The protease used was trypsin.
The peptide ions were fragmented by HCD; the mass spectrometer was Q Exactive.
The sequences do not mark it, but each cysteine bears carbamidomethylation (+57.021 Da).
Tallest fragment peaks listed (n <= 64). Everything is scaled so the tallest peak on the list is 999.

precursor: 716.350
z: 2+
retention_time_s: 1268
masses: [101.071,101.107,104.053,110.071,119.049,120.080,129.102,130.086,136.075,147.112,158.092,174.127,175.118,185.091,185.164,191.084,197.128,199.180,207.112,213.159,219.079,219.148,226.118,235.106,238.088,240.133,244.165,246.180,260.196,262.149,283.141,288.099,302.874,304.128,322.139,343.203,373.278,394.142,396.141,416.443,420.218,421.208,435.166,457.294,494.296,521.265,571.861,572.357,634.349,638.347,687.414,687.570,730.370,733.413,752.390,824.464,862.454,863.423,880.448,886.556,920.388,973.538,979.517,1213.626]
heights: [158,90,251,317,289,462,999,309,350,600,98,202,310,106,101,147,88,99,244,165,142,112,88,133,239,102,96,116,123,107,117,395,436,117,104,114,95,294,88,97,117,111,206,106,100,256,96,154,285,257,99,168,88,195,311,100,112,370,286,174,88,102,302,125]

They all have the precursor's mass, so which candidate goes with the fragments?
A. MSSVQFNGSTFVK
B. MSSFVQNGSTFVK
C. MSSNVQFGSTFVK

Answer: B
Ion types: b and y; matched: 7 for A, 9 for B and 6 for C.

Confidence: almost certain
Fragment assignments: 101.071 is Imm-Q, 101.107 is Imm-K, 104.053 is Imm-M, 120.080 is Imm-F, 129.102 is y1-H2O, 130.086 is y1-NH3, 147.112 is y1, 191.084 is a2, 219.079 is b2, 246.180 is y2, 288.099 is b3-H2O, 304.128 is internal SSF-H2O, 322.139 is internal SSF, 421.208 is internal SSFV, 435.166 is b4-H2O, 494.296 is y4, 638.347 is y6, 752.390 is y7, 863.423 is y8-NH3, 880.448 is y8, 920.388 is b9-H2O, 979.517 is y9, 1213.626 is y11